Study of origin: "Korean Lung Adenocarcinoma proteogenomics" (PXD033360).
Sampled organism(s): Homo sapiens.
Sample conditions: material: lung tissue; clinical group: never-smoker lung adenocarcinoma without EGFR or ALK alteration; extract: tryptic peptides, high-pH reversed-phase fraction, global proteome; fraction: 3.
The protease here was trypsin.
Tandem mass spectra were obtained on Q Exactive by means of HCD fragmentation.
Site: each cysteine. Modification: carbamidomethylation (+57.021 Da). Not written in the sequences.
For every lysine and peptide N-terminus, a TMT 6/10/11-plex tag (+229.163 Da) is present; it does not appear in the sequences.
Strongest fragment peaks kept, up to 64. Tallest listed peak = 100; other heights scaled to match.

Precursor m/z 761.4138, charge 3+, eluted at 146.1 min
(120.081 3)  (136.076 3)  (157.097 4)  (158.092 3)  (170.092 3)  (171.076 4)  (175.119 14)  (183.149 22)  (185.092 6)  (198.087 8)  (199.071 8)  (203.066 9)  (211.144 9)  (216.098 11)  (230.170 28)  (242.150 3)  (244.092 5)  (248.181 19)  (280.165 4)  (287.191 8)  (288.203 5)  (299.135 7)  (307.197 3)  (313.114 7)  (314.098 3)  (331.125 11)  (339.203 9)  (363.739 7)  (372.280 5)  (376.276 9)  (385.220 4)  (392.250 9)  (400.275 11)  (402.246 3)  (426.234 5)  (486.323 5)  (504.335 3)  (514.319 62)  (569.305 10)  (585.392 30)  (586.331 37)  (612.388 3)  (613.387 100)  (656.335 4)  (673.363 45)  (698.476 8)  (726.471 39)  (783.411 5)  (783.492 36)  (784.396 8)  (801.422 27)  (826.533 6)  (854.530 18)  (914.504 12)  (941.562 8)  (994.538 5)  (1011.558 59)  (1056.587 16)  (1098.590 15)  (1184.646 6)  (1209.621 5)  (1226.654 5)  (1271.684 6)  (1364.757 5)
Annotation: 175.119 -> y(1), 288.203 -> y(2), 402.246 -> y(3), 586.331 -> y(5), 673.363 -> y(6), 801.422 -> y(7), 914.504 -> y(8), 1011.558 -> y(9), 1098.590 -> y(10), 1226.654 -> y(11), 287.191 -> b(1), 400.275 -> b(2), 514.319 -> b(3), 613.387 -> b(4), 726.471 -> b(5), 783.492 -> b(6), 854.530 -> b(7), 941.562 -> b(8), 1056.587 -> b(9), 1184.646 -> b(10), 1271.684 -> b(11), 158.092 -> y(1)-NH3, 385.220 -> y(3)-NH3, 569.305 -> y(5)-NH3, 656.335 -> y(6)-NH3, 783.411 -> y(7)-H2O, 784.396 -> y(7)-NH3, 994.538 -> y(9)-NH3, 1209.621 -> y(11)-NH3, 372.280 -> a(2), 486.323 -> a(3), 585.392 -> a(4), 698.476 -> a(5), 826.533 -> a(7), 157.097 -> internal SP-CO, 183.149 -> internal PL-CO, 185.092 -> internal SP, 198.087 -> internal QS-H2O, 203.066 -> internal SD, 211.144 -> internal PL, 216.098 -> internal QS, 242.150 -> internal LQ, 244.092 -> internal DQ, 299.135 -> internal PSN, 313.114 -> internal SDQ-H2O, 331.125 -> internal SDQ, 339.203 -> internal PLQ, 426.234 -> internal QSPL, 230.170 -> tag ion
First choice: GLNVIGASDQSPLQSPSNLR
Confidence in the match: 0.99
Modified residues: only the fixed ones
Formula: C94[13C]4H165N28[15N]O33
Monoisotopic mass: 2281.2229 Da
Bond coverage: 18 of 19
Protein's organism: Homo sapiens
Neutral mass: 2281.220 Da
Residues the ladder does not order: P16-S17